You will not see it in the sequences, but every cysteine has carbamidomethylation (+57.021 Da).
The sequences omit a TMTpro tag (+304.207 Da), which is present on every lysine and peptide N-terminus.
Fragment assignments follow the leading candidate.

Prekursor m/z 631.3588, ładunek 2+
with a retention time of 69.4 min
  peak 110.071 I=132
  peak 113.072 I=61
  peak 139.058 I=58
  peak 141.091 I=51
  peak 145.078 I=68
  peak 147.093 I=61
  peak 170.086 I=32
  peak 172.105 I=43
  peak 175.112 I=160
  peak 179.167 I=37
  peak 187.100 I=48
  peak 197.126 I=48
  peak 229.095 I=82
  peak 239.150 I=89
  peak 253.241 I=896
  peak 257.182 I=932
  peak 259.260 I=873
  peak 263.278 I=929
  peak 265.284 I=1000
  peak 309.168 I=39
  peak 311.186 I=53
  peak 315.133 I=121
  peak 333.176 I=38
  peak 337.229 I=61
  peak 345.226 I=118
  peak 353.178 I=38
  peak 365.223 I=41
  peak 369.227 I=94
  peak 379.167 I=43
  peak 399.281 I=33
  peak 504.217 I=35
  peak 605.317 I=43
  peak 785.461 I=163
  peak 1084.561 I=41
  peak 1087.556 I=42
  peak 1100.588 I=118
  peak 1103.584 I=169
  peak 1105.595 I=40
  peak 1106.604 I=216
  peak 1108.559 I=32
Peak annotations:
ion	m/z
y3 +LGR	345.226
y7	785.461
b3 +GDQ	605.317
Candidate sequences:
* GDQIAQLGR: 0.90
Mods: only the fixed ones; Elemental formula: C47[13C]7H93N15[15N]2O17; Error: -6.4 ppm; Explained intensity: 5%; Cleavages seen: 3 of 8; Protein match: Cathepsin Z (ctsz, Q9EPP7); Protein's organism: Cricetulus griseus; Order not fixed by the main ion series: G1-D2, I4-Q6, L7-R9

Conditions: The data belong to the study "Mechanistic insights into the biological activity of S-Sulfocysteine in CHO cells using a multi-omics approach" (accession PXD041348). The biological source of the sample is Cricetulus griseus. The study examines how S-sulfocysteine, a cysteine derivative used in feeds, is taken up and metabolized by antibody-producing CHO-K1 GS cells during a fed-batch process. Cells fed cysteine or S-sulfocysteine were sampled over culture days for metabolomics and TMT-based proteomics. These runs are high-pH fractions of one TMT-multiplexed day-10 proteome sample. Experimental condition: run type: fraction series; strain: CHO-K1 GS; material: cells; extract: tryptic peptides, high pH reversed-phase fraction; fraction: fraction 3. The proteins had been digested by trypsin. Tandem mass spectra were obtained on timsTOF Pro.